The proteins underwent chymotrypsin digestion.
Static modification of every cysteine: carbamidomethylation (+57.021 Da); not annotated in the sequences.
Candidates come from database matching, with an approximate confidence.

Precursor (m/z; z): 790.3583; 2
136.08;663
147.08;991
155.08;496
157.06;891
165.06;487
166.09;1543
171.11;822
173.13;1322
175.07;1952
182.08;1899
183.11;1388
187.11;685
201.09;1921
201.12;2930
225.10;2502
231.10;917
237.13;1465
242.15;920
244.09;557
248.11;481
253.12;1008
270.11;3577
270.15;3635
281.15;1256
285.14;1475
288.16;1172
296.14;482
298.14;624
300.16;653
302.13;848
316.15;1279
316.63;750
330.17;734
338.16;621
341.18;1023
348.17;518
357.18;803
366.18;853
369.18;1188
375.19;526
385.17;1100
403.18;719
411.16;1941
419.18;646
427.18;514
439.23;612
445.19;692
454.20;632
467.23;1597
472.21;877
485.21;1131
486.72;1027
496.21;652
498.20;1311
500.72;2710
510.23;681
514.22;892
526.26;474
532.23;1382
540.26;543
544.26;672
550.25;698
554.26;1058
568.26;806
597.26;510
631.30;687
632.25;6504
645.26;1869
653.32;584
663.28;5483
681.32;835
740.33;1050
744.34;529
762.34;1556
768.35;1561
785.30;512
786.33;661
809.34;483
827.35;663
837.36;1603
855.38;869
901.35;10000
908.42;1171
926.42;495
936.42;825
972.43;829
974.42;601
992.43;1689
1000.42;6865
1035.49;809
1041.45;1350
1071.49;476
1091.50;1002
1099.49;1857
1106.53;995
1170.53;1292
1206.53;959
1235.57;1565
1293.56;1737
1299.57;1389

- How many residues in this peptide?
  It has 14 residues.

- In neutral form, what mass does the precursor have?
  The calculation (m/z − 1.00728) × 2 returns 1578.702 Da.

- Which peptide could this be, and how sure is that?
  HFAEM(ox)PGDVVAEVY
Conf.: secure

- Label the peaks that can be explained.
  136.08 [Y immonium]; 182.08 [y1]; 270.11 [PGD internal]; 281.15 [y2]; 285.14 [b2]; 300.16 [VAE internal]; 338.16 [b3-H2O]; 369.18 [PGDV internal]; 485.21 [b4]; 500.72 [b9^2]; 550.25 [b10^2]; 568.26 [b5-CH4SO]; 632.25 [b5]; 786.33 [b7]; 901.35 [b8]; 936.42 [b9-CH4SO]; 972.43 [a9]; 1000.42 [b9]; 1035.49 [b10-CH4SO]; 1071.49 [a10]; 1099.49 [b10]; 1106.53 [b11-CH4SO]; 1170.53 [b11]; 1206.53 [y11-H2O]; 1235.57 [b12-CH4SO]; 1299.57 [b12]

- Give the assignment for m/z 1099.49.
  m/z 1099.49 is b10: the first 10 residues (HFAEMPGDVV), charge 1+.